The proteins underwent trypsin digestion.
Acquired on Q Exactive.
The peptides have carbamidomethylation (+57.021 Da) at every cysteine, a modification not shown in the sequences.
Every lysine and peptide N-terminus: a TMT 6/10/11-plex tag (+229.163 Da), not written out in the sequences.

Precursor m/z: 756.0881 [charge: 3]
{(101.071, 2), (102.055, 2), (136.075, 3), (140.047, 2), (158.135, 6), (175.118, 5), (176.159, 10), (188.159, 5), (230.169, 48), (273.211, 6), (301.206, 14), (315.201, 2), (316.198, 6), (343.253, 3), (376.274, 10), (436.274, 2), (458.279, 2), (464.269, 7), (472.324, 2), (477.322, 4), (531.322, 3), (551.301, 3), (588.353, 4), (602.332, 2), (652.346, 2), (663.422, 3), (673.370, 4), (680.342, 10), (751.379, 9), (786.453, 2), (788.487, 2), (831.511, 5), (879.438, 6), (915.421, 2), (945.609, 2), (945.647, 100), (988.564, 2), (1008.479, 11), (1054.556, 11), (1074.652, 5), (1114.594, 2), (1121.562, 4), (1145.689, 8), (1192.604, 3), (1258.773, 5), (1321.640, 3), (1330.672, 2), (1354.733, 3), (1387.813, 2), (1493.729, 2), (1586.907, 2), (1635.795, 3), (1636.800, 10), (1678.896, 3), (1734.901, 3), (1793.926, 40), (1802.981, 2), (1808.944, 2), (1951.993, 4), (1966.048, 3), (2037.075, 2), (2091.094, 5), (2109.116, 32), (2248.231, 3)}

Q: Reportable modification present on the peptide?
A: No modifications to list.

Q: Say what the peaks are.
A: 376.274 y1 +K, 588.353 y3 +DP, 945.609 y4 +K, 1074.652 y5 +E, 1145.689 y6 +A, 1258.773 y7 +I, 1387.813 y8 +E, 1586.907 y10 +AQ, 1802.981 y12 +SE, 1966.048 y13 +Y, 301.206 b1 +A, 464.269 b2 +Y, 551.301 b3 +S, 680.342 b4 +E, 751.379 b5 +A, 879.438 b6 +Q, 1008.479 b7 +E, 1121.562 b8 +I, 1192.604 b9 +A, 1321.640 b10 +E, 1678.896 b11 +K, 1793.926 b12 +D, 273.211 a1, 436.274 a2, 652.346 a4, 602.332 int(EKD), 673.370 int(AEKD), 101.071 immonium Q, 102.055 immonium E, 136.075 immonium Y, 230.169 tag ion

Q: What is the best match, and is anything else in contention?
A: {"AYSEAQEIAEKDPK": 0.99}